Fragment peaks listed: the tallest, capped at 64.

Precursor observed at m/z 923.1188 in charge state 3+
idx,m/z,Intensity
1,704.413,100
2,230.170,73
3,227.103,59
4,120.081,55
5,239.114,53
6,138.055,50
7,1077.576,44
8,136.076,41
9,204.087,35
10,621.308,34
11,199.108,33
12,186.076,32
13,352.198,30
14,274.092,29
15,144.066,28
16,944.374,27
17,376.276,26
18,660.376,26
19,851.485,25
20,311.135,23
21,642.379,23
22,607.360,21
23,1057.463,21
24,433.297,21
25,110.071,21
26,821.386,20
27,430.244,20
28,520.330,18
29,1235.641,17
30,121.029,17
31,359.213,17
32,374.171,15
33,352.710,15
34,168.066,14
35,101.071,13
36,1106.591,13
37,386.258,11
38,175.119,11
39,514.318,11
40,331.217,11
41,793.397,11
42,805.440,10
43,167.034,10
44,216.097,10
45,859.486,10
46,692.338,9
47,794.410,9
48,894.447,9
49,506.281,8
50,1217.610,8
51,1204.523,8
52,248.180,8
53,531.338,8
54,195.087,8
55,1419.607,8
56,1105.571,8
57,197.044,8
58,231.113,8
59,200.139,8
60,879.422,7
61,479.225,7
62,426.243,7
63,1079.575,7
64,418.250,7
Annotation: y1 at 376.276; y2 at 433.297; y3 at 520.330; y4 at 607.360; y5 at 704.413; y5²⁺ at 352.710; y6 at 851.485; y6²⁺ at 426.243; y8 at 1077.576; y10 at 1235.641; b2 at 239.114; b3 at 352.198; b9 at 944.374; b10 at 1057.463; b11 at 1204.523; b13 at 1419.607; internal PEF at 374.171; immonium H at 110.071; immonium F at 120.081; tag ion at 230.170
Putative peptide: THIMGSDSDIFTNIGTPEFPSSGK[TMT6plex] [0.99]
Mods: a TMT 6/10/11-plex tag on K24
Chemical formula: C118[13C]4H188N29[15N]O41S
Precursor error: -1.0 ppm
Intensity explained: 45%
Backbone bonds with an ion: 14 of 23
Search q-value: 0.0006
Measured neutral mass: 2766.335 Da
Order taken from the database: T1-H2, M4-D9, T12-N13, G15-T16, P17-E18

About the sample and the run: The sample derives from Canis lupus familiaris. Cerebrospinal fluid proteomes of healthy dogs, dogs with idiopathic epilepsy with or without antiepileptic medication, and dogs with seizures due to structural brain abnormalities were compared. Individual samples were TMT-labelled and multiplexed with a pooled internal standard. Sample conditions: material: cerebrospinal fluid. Protease for the digest: trypsin. Acquisition instrument: Q Exactive Plus.